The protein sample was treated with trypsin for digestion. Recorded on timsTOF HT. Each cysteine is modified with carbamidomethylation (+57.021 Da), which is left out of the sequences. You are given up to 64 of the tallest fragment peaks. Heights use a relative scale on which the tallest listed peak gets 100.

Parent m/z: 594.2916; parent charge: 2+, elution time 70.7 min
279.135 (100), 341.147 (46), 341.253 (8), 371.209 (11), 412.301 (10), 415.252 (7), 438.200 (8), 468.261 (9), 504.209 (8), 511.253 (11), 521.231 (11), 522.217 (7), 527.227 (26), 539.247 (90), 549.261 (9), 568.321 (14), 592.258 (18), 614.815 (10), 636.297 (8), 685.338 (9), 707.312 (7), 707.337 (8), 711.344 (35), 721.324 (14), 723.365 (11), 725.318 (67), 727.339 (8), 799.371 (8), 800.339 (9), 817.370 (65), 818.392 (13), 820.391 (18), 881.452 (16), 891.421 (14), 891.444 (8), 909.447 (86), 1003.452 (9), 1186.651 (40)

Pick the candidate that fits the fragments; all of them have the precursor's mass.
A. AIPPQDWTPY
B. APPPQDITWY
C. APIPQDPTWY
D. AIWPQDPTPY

(D)

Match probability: 99%
Ion assignments:
279.135  y2
592.258  y5
817.370  y7
1003.452  y8
371.209  b3
468.261  b4
711.344  b6
909.447  b8
799.371  y7-H2O
800.339  y7-NH3
891.444  b8-H2O
881.452  a8
341.147  int. PQD
438.200  int. PQDP
527.227  int. WPQD
539.247  int. PQDPT
636.297  int. PQDPTP